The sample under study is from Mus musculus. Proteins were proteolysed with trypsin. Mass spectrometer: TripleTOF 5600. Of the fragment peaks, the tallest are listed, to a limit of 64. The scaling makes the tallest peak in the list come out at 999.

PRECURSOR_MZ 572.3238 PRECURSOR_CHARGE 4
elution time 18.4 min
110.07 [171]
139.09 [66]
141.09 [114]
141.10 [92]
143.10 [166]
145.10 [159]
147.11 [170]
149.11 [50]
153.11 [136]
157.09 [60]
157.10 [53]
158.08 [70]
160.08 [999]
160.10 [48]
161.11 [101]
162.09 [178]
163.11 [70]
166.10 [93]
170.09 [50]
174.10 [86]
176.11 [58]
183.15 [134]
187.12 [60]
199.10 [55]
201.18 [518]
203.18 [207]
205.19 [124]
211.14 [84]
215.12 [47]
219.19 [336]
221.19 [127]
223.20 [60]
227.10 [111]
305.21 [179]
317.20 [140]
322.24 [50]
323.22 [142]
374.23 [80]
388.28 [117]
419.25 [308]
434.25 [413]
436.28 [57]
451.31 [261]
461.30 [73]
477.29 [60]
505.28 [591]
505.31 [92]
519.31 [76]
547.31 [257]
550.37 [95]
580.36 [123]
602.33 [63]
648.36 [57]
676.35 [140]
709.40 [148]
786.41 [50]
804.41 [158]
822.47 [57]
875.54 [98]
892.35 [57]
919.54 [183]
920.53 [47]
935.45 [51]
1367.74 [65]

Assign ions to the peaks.
y1 +K[iTRAQ8plex] at 451.31 | y2 +E at 580.36 | y3 +E at 709.40 | y4 +L at 822.47 | y5 +P at 919.54 | b1 +[iTRAQ8plex]-N at 419.25 | b2 +Q at 547.31 | b3 +E at 676.35 | b4 +Q at 804.41 | b5 +M at 935.45 | b6 +K[iTRAQ8plex] at 1367.74 | b4-H2O at 786.41 | a2 at 519.31 | a3 at 648.36 | whole tag at 305.21

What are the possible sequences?
* [iTRAQ8plex]-NQEQMK[iTRAQ8plex]PLEEK[iTRAQ8plex], probability 99%

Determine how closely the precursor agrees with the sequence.
theoretical_mz=572.3277; error=-6.8 ppm.

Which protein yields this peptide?
26S proteasome regulatory subunit 4 (Psmc1, P62192), residues 81 to 91.

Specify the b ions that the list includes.
b1, b2, b3, b4, b5 and b6.